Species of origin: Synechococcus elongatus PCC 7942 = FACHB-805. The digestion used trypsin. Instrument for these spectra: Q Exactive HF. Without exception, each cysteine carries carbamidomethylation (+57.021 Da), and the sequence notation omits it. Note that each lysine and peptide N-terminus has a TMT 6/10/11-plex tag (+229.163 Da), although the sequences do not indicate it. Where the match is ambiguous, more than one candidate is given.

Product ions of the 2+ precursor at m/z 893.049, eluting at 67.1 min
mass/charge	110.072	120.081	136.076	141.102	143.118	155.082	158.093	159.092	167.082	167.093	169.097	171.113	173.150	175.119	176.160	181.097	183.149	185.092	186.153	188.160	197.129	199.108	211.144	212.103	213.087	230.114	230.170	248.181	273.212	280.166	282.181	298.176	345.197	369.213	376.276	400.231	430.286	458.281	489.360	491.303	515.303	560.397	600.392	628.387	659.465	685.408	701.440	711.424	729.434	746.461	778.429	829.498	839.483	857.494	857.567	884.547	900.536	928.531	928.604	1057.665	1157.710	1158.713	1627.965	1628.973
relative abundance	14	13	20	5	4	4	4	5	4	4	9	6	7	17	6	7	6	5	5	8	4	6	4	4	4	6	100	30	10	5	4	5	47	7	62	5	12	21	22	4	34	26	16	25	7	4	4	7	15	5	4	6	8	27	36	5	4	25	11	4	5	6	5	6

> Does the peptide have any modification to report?
No, nothing to report.

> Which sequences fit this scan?
#1 DLGLTQAPTVALK, very high, 99%

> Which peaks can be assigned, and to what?
m/z 141.102: internal AP-CO
m/z 143.118: internal LG-CO
m/z 169.097: internal AP
m/z 171.113: internal LG
m/z 181.097: internal PT-H2O
m/z 199.108: internal PT
m/z 212.103: internal TQ-H2O
m/z 230.114: internal TQ
m/z 230.170: cleaved tag
m/z 280.166: internal PTV-H2O
m/z 298.176: internal PTV
m/z 345.197: b1
m/z 369.213: internal APTV
m/z 376.276: y1
m/z 430.286: a2
m/z 458.281: b2
m/z 489.360: y2
m/z 515.303: b3
m/z 560.397: y3
m/z 600.392: a4
m/z 628.387: b4
m/z 659.465: y4
m/z 701.440: a5
m/z 711.424: b5-H2O
m/z 729.434: b5
m/z 829.498: a6
m/z 839.483: b6-H2O
m/z 857.494: b6
m/z 857.567: y6
m/z 900.536: a7
m/z 928.531: b7
m/z 928.604: y7
m/z 1157.710: y9
m/z 1158.713: y9 isotope

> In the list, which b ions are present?
b1, b2, b3, b4, b5, b6 and b7.

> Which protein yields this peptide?
Anthranilate phosphoribosyltransferase (trpD, Q31LB6), residues 263 to 275 (shared; other genes: 1).

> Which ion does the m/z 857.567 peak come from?
m/z 857.567 is assigned as y6, that is, the last 6 residues (PTVALK), charge 1+.